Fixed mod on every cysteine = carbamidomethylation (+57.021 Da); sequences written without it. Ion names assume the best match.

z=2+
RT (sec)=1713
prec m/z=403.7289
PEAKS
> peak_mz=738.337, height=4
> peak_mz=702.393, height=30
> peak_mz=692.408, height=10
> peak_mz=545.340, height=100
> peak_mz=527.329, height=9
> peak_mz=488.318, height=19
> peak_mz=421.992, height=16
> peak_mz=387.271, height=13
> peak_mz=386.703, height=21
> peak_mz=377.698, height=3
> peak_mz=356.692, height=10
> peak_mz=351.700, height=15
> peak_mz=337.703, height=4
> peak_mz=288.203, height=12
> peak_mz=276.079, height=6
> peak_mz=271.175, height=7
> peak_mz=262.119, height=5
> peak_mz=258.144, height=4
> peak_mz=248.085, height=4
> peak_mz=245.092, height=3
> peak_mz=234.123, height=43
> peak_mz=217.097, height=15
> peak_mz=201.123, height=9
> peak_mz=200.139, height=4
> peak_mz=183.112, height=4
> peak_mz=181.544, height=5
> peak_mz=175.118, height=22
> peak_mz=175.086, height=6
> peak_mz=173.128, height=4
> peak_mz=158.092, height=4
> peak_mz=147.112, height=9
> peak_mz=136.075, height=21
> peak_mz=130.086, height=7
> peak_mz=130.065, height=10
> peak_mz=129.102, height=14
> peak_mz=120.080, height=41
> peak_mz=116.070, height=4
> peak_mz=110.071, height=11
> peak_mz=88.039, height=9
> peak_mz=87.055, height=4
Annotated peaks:
- 175.12: y1
- 288.20: y2
- 387.27: y3
- 488.32: y4
- 545.34: y5
- 692.41: y6
- 262.12: b2
- 158.09: y1-NH3
- 271.18: y2-NH3
- 527.33: y5-H2O
- 337.70: y6-H2O 2+
- 245.09: b2-NH3
- 87.06: a1
- 234.12: a2
- 173.13: internal TV-CO
- 183.11: internal TV-H2O
- 201.12: internal TV
- 258.14: internal GTV
- 120.08: immonium F
Suggested sequence: NFGTVLR, firm
Precursor error: -1.7 ppm | Bonds covered: 6 of 6 | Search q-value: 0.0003 | Species: Homo sapiens | Neutral mass: 805.443 Da | Order taken from the database: none

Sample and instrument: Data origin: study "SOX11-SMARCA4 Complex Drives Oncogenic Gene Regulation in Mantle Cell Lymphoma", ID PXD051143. Species: Homo sapiens. The sample: strain: JVM2; material: nuclear protein extract; genotype: BioID2-SOX11 fusion; treatment: doxycycline 0.1 ug/mL and biotin 50 uM; time: 24 h; extract: streptavidin pull-down of biotinylated proteins. Protein cleavage by trypsin. Instrument and fragmentation method: Orbitrap Fusion Lumos, HCD.